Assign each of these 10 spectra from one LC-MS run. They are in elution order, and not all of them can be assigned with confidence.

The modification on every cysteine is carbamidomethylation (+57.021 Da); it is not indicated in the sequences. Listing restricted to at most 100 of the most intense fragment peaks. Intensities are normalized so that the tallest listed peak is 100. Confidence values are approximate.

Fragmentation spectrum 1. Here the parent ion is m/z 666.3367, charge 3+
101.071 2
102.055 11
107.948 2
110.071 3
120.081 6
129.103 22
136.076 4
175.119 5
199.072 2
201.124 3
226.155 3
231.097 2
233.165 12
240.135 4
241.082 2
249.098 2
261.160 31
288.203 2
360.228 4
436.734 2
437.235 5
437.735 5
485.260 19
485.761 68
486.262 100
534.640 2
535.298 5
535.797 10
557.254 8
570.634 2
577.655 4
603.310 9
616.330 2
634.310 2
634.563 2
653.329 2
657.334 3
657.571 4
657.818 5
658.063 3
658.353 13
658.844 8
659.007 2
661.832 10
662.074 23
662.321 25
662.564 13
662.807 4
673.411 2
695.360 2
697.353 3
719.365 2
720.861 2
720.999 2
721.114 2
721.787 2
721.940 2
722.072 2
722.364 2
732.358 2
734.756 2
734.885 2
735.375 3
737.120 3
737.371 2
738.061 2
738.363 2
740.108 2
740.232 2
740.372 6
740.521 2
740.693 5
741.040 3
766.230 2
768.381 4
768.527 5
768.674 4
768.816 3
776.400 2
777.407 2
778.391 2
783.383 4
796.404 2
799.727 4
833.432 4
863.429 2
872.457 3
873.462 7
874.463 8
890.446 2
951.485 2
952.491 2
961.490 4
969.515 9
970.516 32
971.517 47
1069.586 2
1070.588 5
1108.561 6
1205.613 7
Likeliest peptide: no confident match

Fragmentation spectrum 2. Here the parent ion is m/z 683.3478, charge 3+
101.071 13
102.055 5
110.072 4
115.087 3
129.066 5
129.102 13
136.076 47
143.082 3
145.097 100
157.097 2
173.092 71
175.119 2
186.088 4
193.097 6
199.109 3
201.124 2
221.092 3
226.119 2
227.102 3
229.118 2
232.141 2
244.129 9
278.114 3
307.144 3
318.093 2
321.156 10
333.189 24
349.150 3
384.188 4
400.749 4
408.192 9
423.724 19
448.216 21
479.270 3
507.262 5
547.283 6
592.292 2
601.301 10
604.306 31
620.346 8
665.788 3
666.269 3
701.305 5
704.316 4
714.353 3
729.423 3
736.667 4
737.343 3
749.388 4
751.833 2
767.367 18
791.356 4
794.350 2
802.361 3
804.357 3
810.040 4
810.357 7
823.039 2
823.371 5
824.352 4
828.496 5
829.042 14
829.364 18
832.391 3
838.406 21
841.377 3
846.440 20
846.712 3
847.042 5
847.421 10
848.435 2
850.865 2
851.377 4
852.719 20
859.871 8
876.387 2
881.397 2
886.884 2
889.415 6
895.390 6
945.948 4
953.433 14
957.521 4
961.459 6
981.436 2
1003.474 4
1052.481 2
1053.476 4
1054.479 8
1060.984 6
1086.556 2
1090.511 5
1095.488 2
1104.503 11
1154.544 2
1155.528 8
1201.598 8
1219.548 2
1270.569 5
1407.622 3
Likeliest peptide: unknown
Several fragments fit a peptide of similar m/z: TAAGGYSDDINKQHDTTNAYGVDTGR, 4+, precursor 682.56. Ions: 173.092 = b2 | 175.119 = y1 | 232.141 = y2 | 244.129 = b3 | 333.189 = y3 | 448.216 = y4 | 547.283 = y5 | 604.306 = y6 | 767.367 = y7 | 838.406 = y8 | 1154.544 = y11

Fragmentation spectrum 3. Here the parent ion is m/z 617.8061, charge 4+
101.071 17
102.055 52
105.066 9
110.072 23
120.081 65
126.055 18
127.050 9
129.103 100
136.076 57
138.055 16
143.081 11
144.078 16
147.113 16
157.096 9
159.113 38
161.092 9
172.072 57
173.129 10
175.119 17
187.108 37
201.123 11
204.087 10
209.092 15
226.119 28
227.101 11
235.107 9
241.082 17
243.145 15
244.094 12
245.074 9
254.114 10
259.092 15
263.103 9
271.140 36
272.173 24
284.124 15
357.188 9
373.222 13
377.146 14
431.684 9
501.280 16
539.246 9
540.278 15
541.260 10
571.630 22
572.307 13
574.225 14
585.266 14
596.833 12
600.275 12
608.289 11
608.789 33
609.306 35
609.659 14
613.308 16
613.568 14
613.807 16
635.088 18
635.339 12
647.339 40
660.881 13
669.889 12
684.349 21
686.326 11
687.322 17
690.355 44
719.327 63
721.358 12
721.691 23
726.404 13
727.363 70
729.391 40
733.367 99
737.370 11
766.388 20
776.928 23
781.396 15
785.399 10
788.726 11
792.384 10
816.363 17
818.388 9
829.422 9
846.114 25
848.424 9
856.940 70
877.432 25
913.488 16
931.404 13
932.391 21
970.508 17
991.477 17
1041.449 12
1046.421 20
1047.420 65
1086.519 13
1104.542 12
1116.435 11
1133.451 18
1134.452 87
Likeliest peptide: NGVEENICTMKLHENIARPSR (high)
Error: -4.3 ppm | Bond coverage: 12 of 20
Fragment assignments: 733.367 = y18^3 | 856.940 = y14^2 | 172.072 = b2 | 102.055 = immonium E | 690.355 = y17^3 | 647.339 = y16^3 | 271.140 = b3 | 776.928 = y13^2 | 110.072 = immonium H | 571.630 = y14^3 | 766.388 = y19^3 | 175.119 = y1 | 970.508 = y16^2 | 144.078 = a2 | 913.488 = y15^2 | 613.308 = parent-H2O^4 | 243.145 = a3 | 660.881 = y11^2 | 726.404 = y12^2 | 596.833 = y10^2 | 686.326 = b12-H2O^2 | 785.399 = y20^3 | 254.114 = b3-NH3 | 848.424 = y14-NH3^2

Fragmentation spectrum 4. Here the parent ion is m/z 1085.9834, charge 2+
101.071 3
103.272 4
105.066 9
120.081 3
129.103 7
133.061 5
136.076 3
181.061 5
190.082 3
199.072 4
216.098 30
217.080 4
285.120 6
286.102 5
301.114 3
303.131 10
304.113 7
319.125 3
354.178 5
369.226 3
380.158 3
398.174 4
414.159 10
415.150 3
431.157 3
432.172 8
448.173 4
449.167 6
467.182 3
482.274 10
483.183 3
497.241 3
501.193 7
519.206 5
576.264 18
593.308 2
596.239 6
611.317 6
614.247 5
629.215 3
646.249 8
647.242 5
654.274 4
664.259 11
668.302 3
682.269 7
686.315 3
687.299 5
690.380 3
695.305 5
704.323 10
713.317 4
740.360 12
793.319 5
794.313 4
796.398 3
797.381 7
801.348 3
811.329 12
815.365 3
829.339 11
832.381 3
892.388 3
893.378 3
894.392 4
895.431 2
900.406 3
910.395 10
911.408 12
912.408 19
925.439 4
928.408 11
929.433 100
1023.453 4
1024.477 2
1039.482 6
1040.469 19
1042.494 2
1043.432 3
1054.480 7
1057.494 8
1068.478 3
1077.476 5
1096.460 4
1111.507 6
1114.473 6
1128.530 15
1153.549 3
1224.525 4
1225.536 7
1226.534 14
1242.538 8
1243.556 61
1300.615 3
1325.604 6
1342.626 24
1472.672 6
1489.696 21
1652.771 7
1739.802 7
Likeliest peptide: unidentified

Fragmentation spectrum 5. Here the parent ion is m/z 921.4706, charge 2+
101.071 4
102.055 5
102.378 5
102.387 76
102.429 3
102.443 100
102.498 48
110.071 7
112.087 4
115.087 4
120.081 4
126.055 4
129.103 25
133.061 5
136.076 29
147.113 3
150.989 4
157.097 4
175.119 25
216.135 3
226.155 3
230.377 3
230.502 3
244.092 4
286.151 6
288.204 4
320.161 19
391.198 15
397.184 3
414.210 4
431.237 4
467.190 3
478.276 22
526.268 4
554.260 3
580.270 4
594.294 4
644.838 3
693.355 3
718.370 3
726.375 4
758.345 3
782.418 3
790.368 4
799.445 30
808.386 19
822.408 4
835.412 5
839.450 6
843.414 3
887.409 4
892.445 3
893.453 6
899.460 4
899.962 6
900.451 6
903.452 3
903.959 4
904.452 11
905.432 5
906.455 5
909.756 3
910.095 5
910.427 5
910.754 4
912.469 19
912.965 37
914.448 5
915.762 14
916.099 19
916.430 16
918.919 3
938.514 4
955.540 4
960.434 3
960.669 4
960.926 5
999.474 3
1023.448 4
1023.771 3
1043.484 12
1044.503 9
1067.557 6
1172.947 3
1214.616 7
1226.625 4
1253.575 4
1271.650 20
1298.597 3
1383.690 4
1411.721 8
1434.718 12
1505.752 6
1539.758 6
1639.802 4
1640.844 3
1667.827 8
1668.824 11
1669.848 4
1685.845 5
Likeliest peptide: unidentified

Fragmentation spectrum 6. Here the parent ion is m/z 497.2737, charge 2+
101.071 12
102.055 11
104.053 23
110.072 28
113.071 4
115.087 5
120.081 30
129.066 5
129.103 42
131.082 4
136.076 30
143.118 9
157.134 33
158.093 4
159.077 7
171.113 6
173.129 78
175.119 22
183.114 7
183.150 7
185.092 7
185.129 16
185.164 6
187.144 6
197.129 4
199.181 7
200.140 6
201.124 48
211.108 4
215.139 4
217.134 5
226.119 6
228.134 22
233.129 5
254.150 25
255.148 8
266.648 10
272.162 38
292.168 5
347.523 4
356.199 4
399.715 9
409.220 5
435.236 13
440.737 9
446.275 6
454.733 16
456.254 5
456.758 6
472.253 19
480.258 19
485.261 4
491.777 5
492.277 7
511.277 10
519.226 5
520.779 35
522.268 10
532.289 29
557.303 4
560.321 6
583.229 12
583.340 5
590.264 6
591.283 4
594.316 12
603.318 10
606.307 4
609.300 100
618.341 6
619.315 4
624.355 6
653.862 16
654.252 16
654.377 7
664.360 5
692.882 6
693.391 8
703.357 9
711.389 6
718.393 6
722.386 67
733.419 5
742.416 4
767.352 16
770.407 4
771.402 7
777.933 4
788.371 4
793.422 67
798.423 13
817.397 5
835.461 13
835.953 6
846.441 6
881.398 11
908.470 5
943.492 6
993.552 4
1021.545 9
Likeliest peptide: SLAIEAFSR (high)
Error: +3.8 ppm | Bond coverage: 6 of 8
Fragment assignments: 609.300 = y5 | 173.129 = a2 | 722.386 = y6 | 793.422 = y7 | 201.124 = b2 | 272.162 = b3 | 120.081 = immonium F | 254.150 = b3-H2O | 175.119 = y1 | 480.258 = y4 | 102.055 = immonium E | 183.114 = b2-H2O | 409.220 = y3 | 158.093 = y1-NH3

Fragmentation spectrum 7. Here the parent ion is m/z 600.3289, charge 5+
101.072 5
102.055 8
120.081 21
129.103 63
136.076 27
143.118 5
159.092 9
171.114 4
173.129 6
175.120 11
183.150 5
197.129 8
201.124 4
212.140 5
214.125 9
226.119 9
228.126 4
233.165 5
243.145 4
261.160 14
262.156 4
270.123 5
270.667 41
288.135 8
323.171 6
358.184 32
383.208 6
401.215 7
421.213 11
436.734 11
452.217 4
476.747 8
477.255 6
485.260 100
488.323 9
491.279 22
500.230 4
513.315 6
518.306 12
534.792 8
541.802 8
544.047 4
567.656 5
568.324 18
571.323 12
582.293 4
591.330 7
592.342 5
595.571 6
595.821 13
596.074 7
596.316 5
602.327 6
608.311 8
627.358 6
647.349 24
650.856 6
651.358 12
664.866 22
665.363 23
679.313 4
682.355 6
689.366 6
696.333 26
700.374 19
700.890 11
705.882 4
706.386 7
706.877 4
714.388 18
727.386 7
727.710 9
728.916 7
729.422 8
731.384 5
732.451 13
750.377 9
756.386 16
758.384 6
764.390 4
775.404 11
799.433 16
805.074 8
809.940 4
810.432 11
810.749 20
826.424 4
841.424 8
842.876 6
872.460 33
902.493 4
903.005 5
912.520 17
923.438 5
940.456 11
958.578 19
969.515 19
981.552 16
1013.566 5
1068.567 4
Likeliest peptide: unidentified
Several fragments fit a peptide of similar m/z: SRNPIYSNNFGKFFEITPEKNPQLR, 5+, precursor 600.11. Ions: 175.120 = y1 | 358.184 = b3 | 513.315 = y4 | 568.324 = b5 | 627.358 = y5 | 731.384 = b6 | 981.552 = y8

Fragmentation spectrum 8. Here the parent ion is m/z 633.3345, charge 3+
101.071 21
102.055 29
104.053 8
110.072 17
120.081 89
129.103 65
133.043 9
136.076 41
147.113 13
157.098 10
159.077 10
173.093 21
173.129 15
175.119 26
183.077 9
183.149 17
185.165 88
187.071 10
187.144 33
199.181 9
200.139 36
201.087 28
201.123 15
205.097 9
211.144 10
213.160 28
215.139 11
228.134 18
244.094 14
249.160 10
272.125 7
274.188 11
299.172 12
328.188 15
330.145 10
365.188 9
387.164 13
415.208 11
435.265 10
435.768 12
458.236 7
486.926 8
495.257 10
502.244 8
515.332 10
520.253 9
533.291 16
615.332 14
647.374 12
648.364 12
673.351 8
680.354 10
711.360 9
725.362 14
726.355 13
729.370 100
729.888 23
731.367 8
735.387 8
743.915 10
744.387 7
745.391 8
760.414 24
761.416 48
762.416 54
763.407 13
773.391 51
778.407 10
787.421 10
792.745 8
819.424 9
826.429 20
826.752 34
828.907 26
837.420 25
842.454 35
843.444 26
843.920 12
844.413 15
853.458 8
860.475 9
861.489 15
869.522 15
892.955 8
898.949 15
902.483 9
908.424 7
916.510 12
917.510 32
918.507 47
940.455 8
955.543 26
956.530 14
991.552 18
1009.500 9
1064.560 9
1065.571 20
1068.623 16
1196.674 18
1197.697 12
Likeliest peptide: none found

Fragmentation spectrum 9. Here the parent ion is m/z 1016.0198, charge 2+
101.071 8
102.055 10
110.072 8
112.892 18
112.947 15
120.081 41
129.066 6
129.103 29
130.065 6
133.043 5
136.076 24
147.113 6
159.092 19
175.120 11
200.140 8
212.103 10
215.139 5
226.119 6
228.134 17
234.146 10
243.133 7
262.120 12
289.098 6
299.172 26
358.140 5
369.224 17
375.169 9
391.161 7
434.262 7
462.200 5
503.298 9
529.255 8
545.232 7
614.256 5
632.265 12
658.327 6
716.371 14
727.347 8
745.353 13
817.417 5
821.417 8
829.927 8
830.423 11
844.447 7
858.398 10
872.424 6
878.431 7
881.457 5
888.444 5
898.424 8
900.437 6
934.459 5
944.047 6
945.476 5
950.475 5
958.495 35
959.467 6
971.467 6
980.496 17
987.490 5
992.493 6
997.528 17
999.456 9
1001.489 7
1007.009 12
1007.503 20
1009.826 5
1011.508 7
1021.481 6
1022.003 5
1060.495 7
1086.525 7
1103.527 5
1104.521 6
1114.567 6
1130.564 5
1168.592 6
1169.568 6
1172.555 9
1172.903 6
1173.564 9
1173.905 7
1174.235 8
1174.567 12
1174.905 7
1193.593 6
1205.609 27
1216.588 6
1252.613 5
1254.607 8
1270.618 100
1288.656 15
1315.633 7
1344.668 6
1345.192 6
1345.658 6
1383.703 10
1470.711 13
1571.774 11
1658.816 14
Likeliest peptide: unassigned
Several fragments fit a peptide of similar m/z: NPYSTSIPICEINYSFK, 2+, precursor 1016.99. Ions: 147.113 = y1 | 212.103 = b2 | 375.169 = b3 | 462.200 = b4 | 1173.564 = y9 | 1270.618 = y10 | 1383.703 = y11 | 1571.774 = y13 | 1658.816 = y14

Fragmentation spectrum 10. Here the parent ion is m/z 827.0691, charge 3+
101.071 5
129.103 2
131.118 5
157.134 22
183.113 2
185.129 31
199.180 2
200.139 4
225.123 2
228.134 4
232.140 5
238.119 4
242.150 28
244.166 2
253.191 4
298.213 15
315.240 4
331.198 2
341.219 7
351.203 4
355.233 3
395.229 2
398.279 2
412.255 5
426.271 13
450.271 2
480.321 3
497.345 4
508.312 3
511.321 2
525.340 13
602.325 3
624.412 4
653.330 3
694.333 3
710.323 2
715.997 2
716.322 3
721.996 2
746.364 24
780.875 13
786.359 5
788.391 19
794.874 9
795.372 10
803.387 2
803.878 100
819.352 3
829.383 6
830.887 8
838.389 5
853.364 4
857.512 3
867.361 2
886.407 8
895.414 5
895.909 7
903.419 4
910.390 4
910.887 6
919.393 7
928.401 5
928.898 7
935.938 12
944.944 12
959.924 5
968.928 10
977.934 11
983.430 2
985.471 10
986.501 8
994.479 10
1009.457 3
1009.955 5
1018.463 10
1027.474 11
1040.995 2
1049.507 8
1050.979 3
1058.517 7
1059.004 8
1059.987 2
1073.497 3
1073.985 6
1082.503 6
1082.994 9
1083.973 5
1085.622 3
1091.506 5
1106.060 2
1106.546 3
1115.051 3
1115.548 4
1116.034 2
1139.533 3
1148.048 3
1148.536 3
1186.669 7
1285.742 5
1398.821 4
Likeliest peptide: unknown
Several fragments fit a peptide of similar m/z: KQIVTVEGGLSVISPK, 2+, precursor 827.99. Ions: 244.166 = y2 | 331.198 = y3 | 857.512 = y9 | 1085.622 = y11 | 1186.669 = y12 | 1285.742 = y13 | 1398.821 = y14

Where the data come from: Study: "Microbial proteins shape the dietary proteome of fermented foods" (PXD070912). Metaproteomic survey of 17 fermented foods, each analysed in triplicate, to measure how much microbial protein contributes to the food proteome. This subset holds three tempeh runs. Experimental condition: material: tempeh; extract: SDS lysate, S-Trap tryptic peptides. Digestion: trypsin. The spectra come from Orbitrap Exploris 480, and fragmentation was by HCD.